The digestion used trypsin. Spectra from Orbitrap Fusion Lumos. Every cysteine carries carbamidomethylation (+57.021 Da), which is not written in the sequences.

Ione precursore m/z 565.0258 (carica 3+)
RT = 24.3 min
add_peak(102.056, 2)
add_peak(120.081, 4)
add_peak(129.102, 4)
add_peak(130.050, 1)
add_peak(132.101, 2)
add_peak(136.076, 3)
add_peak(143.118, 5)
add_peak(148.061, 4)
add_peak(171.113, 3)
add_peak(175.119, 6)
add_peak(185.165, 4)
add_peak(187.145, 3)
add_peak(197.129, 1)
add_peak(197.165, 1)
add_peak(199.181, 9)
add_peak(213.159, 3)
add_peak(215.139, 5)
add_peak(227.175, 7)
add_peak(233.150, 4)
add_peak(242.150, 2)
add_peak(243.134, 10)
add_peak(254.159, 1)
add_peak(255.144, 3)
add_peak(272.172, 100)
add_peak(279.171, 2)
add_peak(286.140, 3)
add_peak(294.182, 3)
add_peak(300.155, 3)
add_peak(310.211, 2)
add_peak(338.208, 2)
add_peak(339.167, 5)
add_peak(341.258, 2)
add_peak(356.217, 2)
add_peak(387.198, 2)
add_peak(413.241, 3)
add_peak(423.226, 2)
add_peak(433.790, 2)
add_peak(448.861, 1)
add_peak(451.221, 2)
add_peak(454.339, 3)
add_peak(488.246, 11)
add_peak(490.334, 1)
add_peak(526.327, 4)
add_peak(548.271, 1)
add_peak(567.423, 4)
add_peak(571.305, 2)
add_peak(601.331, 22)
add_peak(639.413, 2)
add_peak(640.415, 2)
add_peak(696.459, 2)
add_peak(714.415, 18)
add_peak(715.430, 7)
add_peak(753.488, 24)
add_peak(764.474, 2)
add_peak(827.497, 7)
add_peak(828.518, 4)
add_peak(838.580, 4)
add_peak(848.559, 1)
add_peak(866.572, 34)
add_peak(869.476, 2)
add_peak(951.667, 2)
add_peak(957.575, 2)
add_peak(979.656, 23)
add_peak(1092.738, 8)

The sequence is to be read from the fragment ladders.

The precursor appears at m/z 565.0258 with charge 3+; its neutral mass is 1692.056 Da.

Beginning at water plus a proton (19.018), read the y ions from the C-terminus:
y1 175.119: +156.101 = R
y2 272.172: +97.053 = P
y3 387.198: +115.026 = D
y4 488.246: +101.048 = T
y5 601.331: +113.085 = L/I
y6 714.415: +113.084 = L/I
y7 827.497: +113.082 = L/I
From the final y ion to the whole peptide (MH+): 865.57 = residues left unassigned

b-ion ladder, read starting at the N-terminus, from a single proton (1.007):
b(n) 341.258: +340.251 = residues left unassigned
b(n) 454.339: +113.081 = L/I
b(n) 567.423: +113.084 = L/I
b(n) 696.459: +129.036 = E
b(n) 753.488: +57.029 = G
b(n) 866.572: +113.084 = L/I
b(n) 979.656: +113.084 = L/I
b(n) 1092.738: +113.082 = L/I

Together the steps give <340.251>LLEGLLLLTDPR, with each open stretch written as its mass. Any L could be I.

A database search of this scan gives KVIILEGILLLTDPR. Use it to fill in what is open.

340.251: KVI, 340.247 by calculation
The peptide's calculated mass is 1692.055 Da.

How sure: 99%
Ions assigned:
m/z 102.06: imm(E)
m/z 143.12: GI-28 internal
m/z 171.11: GI internal
m/z 175.12: y1
m/z 185.17: VI-28 internal
m/z 187.15: LT-28 internal
m/z 197.13: LT-18 internal
m/z 199.18: II-28 internal
m/z 213.16: VI internal
m/z 215.14: LT internal
m/z 227.18: II internal
m/z 243.13: LE internal
m/z 254.16: y2-18
m/z 255.14: y2-17
m/z 272.17: y2
m/z 300.16: LEG internal
m/z 338.21: ILE-18 internal
m/z 341.26: b3
m/z 356.22: ILE internal
m/z 387.20: y3
m/z 413.24: ILEG internal
m/z 433.79: b8^2
m/z 454.34: b4
m/z 488.25: y4
m/z 490.33: b9^2
m/z 567.42: b5
m/z 601.33: y5
m/z 696.46: b6
m/z 714.42: y6
m/z 753.49: b7
m/z 827.50: y7
m/z 838.58: a8
m/z 848.56: b8-18
m/z 866.57: b8
m/z 951.67: a9
m/z 979.66: b9
m/z 1092.74: b10